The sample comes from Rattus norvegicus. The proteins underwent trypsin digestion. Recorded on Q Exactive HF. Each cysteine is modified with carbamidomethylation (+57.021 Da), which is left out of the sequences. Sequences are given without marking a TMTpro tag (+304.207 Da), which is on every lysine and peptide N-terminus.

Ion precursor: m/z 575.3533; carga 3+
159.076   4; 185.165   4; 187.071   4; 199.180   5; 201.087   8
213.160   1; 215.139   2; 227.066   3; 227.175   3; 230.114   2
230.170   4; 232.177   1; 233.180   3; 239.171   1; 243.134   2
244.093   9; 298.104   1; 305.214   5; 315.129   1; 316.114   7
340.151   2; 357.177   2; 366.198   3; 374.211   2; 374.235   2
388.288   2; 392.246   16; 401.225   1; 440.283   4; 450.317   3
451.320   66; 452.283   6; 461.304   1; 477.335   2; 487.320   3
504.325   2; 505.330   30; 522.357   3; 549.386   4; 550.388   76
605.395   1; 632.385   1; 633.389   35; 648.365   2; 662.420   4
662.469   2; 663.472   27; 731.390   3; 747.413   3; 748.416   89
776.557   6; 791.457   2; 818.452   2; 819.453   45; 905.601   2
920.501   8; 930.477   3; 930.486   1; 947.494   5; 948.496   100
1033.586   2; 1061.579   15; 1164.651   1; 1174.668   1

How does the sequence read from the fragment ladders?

Neutral precursor mass: 1723.038 Da, from m/z 575.3533 at charge 3+.

The y ladder begins at 19.018 (water plus a proton) and is read from the C-terminus:
y1 451.320: +432.302 = K(+304.21)
y2 550.388: +99.068 = V
y3 663.472: +113.084 = L/I
y4 776.557: +113.085 = L/I
y5 905.601: +129.044 = E
How far from the last y ion to MH+? 818.44 = an open gap

The b series is read from the N-terminus and starts from a proton (1.007):
b1 392.246: +391.239 = S with the terminal +304.21
b2 505.330: +113.084 = L/I
b3 633.389: +128.059 = Q
b4 748.416: +115.027 = D
b5 819.453: +71.037 = A
b6 948.496: +129.043 = E
b7 1061.579: +113.083 = L/I
b8 1174.668: +113.089 = L/I
Delta mass, final b ion to full peptide (MH+ minus water): 531.37 = a gap (could be K(+304.21) + V, in either order)

The peptide comes out as SIQDAELLVK, calculated mass 1723.038 Da. Telling L from I takes more than these masses.

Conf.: 99%
Peak identities:
  159.076 int DA-28
  185.165 int LV-28
  187.071 int DA
  199.180 int LL-28
  201.087 int AE
  213.160 int LV
  215.139 int EL-28
  227.175 int LL
  243.134 int EL
  244.093 int QD
  298.104 int DAE-18
  305.214 whole tag
  315.129 int QDA
  316.114 int DAE
  357.177 int IQD
  392.246 b1
  451.320 y1
  477.335 a2
  487.320 b2-18
  505.330 b2
  550.388 y2
  605.395 a3
  633.389 b3
  663.472 y3
  731.390 b4-17
  748.416 b4
  776.557 y4
  791.457 a5
  819.453 b5
  905.601 y5
  920.501 a6
  930.486 b6-18
  948.496 b6
  1033.586 a7
  1061.579 b7
  1174.668 b8